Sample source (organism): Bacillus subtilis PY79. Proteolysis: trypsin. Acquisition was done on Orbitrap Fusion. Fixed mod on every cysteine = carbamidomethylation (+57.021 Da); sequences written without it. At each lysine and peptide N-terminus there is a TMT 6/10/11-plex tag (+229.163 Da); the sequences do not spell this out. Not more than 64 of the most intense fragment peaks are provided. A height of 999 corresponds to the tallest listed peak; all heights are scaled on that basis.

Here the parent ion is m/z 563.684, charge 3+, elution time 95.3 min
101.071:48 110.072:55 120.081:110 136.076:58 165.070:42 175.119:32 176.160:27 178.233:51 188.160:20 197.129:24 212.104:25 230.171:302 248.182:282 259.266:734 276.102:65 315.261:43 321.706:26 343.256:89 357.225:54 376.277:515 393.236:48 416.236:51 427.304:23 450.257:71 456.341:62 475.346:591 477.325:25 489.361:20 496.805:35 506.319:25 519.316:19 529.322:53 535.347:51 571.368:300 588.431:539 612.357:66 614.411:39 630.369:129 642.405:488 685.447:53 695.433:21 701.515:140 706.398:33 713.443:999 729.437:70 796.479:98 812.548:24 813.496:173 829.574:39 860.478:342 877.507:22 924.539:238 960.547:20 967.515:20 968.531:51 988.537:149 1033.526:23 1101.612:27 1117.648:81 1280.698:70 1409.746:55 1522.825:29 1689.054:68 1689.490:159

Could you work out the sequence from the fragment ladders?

The precursor at m/z 563.684 with charge 3+ has a neutral mass of 1688.030 Da.

y series read C-terminus first; origin at water plus a proton (19.018):
y1 376.277: +357.259 = K(+229.16)
y2 475.346: +99.069 = V
y3 588.431: +113.085 = L/I
y4 701.515: +113.084 = L/I
y5 829.574: +128.059 = Q
From the end of the y ladder to the whole peptide (MH+): 859.46 = an unresolved gap

b series read N-terminus first; origin at a proton (1.007):
b1 343.256: +342.249 = L/I with the terminal +229.16
b2 456.341: +113.085 = L/I
b3 571.368: +115.027 = D
b4 642.405: +71.037 = A
b5 713.443: +71.038 = A
b6 860.478: +147.035 = M(+15.99)
b7 988.537: +128.059 = Q

Matched to ILDAAM[+15.9949]QLLVK, 1688.031 Da calc. Caveat: nothing in these steps tells L from I.

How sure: 0.99
Fragment matches: immonium Q = 101.071; intact tag = 230.171; int. M[+15.9949]Q = 276.102; a1+ = 315.261; b1+ = 343.256; y1+ = 376.277; b2+ = 456.341; y2+ = 475.346; b3+ = 571.368; y3+ = 588.431; a4+ = 614.411; b4+ = 642.405; a5+ = 685.447; b5-H2O+ = 695.433; y4+ = 701.515; b5+ = 713.443; b6-CH4SO+ = 796.479; y5-NH3+ = 812.548; y5+ = 829.574; b6+ = 860.478; b7-CH4SO+ = 924.539; a7+ = 960.547; b7+ = 988.537; p+ = 1689.054